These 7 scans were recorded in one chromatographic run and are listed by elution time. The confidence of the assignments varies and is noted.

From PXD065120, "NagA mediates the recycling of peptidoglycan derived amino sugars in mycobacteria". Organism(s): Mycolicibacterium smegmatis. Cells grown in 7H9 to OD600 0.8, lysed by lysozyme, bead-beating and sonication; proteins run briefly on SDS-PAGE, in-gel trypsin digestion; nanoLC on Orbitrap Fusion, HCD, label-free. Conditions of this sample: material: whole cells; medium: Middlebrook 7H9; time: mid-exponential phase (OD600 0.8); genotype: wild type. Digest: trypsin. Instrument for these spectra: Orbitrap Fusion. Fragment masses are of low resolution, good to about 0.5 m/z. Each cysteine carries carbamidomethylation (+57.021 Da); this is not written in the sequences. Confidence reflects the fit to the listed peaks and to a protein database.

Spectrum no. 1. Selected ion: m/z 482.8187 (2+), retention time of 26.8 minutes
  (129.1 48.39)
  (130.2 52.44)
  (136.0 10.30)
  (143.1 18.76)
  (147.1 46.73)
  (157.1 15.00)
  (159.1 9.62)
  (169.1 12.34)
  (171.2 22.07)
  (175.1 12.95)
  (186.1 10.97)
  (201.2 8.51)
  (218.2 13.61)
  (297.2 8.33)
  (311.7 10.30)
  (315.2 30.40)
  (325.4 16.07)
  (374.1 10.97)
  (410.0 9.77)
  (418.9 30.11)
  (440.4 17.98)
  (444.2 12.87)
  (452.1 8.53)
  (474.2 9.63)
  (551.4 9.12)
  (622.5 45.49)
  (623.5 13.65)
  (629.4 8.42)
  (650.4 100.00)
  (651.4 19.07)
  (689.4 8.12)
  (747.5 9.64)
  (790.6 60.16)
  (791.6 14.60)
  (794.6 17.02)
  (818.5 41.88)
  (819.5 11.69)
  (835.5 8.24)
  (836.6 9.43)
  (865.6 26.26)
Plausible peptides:
1) VAIRPLPAK (99%)
Calculated mass: 963.6229 Da
Explained intensity: 53%
Fragment ions: y1-H2O+ 129.1 | a2+ 143.1 | y1+ 147.1 | b2+ 171.2 | y2-NH3+ 201.2 | y2+ 218.2 | y3-H2O+ 297.2 | y3+ 315.2 | b8++ 410.0 | b4+ 440.4 | b6+ 650.4 | b6+ isotope 651.4 | b7+ 747.5 | y7+ 794.6 | b8+ 818.5 | b8+ isotope 819.5 | y8+ 865.6

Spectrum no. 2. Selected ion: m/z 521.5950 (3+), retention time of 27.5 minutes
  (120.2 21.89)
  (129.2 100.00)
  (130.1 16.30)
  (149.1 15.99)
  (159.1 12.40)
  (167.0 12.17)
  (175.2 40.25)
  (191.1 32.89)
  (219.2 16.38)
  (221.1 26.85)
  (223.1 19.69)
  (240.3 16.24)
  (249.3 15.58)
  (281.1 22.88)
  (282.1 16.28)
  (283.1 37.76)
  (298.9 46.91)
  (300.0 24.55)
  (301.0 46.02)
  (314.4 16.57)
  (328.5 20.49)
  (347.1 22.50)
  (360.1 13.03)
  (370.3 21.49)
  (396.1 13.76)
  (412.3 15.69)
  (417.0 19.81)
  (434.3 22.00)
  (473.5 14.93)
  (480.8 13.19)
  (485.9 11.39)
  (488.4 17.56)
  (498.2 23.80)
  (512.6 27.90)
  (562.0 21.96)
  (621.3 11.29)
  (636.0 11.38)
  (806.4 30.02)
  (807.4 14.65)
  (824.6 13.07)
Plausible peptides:
1) KTFFAGGDLKGM(ox)M(ox)K (60%)
Fragment ions: immonium F 120.2 | y1-H2O+ 129.2 | y3++ 221.1 | y6++ 370.3 | y4+ 498.2 | b11++ 562.0 | b8-H2O+ 806.4 | b8-H2O+ isotope 807.4 | b8+ 824.6

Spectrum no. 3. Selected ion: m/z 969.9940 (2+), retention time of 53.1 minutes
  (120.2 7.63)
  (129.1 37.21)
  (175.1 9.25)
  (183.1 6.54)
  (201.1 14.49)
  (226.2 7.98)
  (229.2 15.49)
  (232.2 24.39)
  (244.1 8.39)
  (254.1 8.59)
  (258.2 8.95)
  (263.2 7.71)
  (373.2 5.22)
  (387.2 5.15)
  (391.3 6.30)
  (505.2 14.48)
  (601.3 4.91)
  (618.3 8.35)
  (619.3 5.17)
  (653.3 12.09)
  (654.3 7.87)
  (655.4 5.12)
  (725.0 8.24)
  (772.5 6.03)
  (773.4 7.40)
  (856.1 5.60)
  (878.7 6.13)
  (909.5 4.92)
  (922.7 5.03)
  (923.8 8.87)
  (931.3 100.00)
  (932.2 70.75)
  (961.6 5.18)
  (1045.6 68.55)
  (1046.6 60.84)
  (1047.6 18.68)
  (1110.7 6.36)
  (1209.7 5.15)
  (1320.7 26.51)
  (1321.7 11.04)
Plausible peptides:
1) EVFDKPLSNYQLTQEK (90%)
Calculated mass: 1937.9735 Da
Explained intensity: 28%
Fragment ions: immonium F 120.2 | y1-H2O+ 129.1 | a2+ 201.1 | b2+ 229.2 | y2-H2O+ 258.2 | y3-NH3+ 387.2 | y4+ 505.2 | y5+ 618.3 | y12++ 725.0 | y13-H2O++ 773.4 | y14++ 856.1 | y7+ 909.5 | y9+ 1110.7 | y11+ 1320.7 | b11+ 1321.7

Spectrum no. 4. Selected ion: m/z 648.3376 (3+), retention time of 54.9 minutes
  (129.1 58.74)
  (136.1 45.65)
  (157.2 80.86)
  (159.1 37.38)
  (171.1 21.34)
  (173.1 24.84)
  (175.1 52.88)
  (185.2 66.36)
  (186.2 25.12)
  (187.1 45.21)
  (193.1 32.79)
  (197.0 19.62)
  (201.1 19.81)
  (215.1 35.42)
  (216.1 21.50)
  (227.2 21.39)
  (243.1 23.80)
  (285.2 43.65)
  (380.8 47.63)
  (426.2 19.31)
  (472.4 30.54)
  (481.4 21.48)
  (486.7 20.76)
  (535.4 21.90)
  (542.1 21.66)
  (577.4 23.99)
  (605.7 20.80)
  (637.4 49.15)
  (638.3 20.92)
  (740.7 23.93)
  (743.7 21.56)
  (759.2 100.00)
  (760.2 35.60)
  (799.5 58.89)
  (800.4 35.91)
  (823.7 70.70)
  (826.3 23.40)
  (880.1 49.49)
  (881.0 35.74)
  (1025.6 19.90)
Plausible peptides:
1) ALLEGADVVISDYHERR (90%)
Calculated mass: 1941.9908 Da
Explained intensity: 39%
Fragment ions: immonium Y 136.1 | a2+ or y1-H2O+ 157.2 | y1+ 175.1 | b2+ 185.2 | y5++ 380.8 | y10++ 637.4 | y13++ 759.2 | y14++ 823.7 | y15++ 880.1

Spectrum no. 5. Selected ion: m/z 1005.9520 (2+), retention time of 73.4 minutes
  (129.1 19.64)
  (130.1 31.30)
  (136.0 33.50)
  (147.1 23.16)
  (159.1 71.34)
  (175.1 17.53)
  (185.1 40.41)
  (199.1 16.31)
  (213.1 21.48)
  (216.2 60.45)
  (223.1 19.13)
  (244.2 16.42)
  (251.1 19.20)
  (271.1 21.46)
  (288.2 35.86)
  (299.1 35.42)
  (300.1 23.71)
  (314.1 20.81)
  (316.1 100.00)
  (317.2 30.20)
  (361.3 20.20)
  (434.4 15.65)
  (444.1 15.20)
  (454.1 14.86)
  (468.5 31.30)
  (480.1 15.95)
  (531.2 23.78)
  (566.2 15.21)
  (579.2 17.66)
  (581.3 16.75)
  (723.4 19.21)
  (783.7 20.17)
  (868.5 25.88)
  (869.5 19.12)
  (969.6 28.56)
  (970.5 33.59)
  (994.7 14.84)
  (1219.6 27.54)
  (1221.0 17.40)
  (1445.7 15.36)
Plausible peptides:
1) WEYSPESYTGTELSYAK (99%)
Calculated mass: 2009.8895 Da
Explained intensity: 37%
Fragment ions: y1-H2O+ 129.1 | immonium Y 136.0 | y1+ 147.1 | a2+ 288.2 | b2+ 316.1 | y4+ 468.5 | b4+ 566.2 | y5+ 581.3 | y13++ 723.4 | y8+ 868.5 | y9+ 969.6 | y11+ 1219.6 | y13+ 1445.7

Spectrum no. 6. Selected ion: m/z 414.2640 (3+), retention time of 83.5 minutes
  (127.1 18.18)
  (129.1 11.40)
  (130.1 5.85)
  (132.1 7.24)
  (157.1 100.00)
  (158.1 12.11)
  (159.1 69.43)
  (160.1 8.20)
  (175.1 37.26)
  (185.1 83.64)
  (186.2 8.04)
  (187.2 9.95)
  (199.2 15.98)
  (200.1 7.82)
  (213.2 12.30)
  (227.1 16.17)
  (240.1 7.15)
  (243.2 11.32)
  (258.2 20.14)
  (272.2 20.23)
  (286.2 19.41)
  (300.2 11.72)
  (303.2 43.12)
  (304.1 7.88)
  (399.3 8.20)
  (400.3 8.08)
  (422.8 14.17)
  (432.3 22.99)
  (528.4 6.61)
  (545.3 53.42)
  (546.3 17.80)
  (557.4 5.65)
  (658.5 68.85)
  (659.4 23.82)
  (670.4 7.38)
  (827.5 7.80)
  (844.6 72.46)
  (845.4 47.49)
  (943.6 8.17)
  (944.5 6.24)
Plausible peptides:
1) ALLVWLLEKR (99%)
Calculated mass: 1239.7703 Da
Explained intensity: 76%
Fragment ions: a2+ or y1-H2O+ 157.1 | immonium W 159.1 | y1+ 175.1 | b2+ 185.1 | b4++ 199.2 | y2-NH3+ 286.2 | y2+ 303.2 | y6++ 422.8 | y3+ 432.3 | y4-NH3+ 528.4 | y4+ 545.3 | y4+ isotope 546.3 | y5+ 658.5 | y5+ isotope 659.4 | y6-NH3+ 827.5 | y6+ 844.6 | y6+ isotope 845.4 | y7+ 943.6 | y7+ isotope 944.5

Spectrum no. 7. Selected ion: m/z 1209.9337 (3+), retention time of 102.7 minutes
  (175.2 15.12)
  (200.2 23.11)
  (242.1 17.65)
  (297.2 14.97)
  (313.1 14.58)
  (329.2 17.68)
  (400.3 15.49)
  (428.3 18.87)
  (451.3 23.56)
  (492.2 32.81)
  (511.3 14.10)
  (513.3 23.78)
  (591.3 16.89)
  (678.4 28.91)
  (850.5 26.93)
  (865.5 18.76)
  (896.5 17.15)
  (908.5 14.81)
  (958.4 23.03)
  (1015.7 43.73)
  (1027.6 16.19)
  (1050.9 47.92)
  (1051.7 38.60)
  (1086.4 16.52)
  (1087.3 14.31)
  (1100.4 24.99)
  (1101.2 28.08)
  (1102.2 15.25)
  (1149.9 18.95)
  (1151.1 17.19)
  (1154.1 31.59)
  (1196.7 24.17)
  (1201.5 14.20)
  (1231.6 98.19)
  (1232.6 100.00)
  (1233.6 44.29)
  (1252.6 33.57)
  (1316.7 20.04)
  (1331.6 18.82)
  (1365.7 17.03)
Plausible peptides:
1) LAGAEAVSLWHADADLHGVDAVVVPGGFSYGDYLR (90%)
Calculated mass: 3626.7794 Da
Explained intensity: 30%
Fragment ions: y1+ 175.2 | b3+ 242.1 | b4+ 313.1 | y3+ 451.3 | b6+ 513.3 | b21++ 1050.9 | b22++ 1100.4 | b23++ 1149.9 | y22++ 1154.1 | y11+ 1231.6